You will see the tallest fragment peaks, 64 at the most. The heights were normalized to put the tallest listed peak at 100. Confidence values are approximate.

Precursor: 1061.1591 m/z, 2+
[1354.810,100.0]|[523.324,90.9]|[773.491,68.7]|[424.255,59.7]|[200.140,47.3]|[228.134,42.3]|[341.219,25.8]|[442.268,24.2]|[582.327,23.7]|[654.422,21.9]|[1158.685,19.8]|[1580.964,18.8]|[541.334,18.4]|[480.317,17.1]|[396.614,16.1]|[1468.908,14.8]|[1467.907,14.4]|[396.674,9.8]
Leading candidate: [+57.0215]-GILTVIIPVGSQLPLGVIFK 35%
Observed mass: 2120.304 Da
Annotation: [(773.491, "y(7)"), (1158.685, "y(11)"), (1354.810, "y(13)"), (1467.907, "y(14)"), (1580.964, "y(15)"), (228.134, "b(2)"), (341.219, "b(3)"), (442.268, "b(4)"), (541.334, "b(5)"), (654.422, "b(6)"), (424.255, "b(4)-H2O"), (523.324, "b(5)-H2O"), (200.140, "a(2)"), (480.317, "int. PLGVI"), (582.327, "int. PVGSQL"), (1468.908, "y(14) iso1")]

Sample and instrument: Sample origin: Rattus norvegicus. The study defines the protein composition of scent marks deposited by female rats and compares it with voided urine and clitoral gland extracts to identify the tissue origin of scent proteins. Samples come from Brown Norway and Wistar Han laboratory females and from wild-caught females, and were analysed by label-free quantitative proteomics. Conditions of this sample: method: nanoLC-MS/MS, data-dependent acquisition, label-free. Enzyme used for proteolysis: trypsin.